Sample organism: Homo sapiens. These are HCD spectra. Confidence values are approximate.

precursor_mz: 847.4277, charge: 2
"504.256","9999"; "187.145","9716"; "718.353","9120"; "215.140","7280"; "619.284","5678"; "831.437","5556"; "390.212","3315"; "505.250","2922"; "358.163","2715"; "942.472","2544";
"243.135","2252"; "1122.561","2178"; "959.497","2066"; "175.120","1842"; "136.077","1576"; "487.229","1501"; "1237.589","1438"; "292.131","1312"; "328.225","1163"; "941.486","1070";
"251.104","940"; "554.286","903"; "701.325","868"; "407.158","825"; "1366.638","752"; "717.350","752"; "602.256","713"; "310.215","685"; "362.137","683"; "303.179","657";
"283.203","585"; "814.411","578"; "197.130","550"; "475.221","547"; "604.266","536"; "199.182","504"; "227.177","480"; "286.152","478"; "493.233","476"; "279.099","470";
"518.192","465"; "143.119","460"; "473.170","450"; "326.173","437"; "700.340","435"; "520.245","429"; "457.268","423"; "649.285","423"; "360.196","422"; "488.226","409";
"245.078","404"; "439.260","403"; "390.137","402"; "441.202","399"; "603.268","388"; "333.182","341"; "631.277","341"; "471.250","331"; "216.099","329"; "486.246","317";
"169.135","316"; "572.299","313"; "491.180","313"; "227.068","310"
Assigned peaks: 175.120: y1+ +R | 303.179: y2+ +Q | 390.212: y3+ +S | 504.256: y4+ +N | 619.284: y5+ +D | 718.353: y6+ +V | 831.437: y7+ +I | 959.497: y8+ +Q | 1122.561: y9+ +Y | 1237.589: y10+ +D | 1366.638: y11+ +E | 215.140: b2+ +TL | 328.225: b3+ +L | 457.268: b4+ +E | 572.299: b5+ +D | 286.152: y2-NH3+ | 486.246: y4-H2O+ | 487.229: y4-NH3+ | 602.256: y5-NH3+ | 700.340: y6-H2O+ | 701.325: y6-NH3+ | 814.411: y7-NH3+ | 941.486: y8-H2O+ | 942.472: y8-NH3+ | 471.250: y8-H2O++ | 197.130: b2-H2O+ | 310.215: b3-H2O+ | 439.260: b4-H2O+ | 554.286: b5-H2O+ | 717.350: b6-H2O+ | 187.145: a2+ | 199.182: internal LL-CO | 216.099: internal SQ | 227.068: internal ED-H2O | 227.177: internal LL | 243.135: internal LE | 245.078: internal ED | 251.104: internal DY-CO | 279.099: internal DY | 292.131: internal YQ | 358.163: internal LED | 407.158: internal DYQ | 520.245: internal DYQI | 136.077: imm(Y)
Candidates:
* TLLEDYQIVDNSQR: 0.99
Modified residues: none; Chemical formula: C72H116N20O27; Precursor mass error: +5.3 ppm; Intensity explained: 88%; Cleavages seen: 12 of 13; Source protein: Spartin (SPART, Q8N0X7); Residues: 623-636; Protein's organism: Homo sapiens; Neutral mass: 1692.841 Da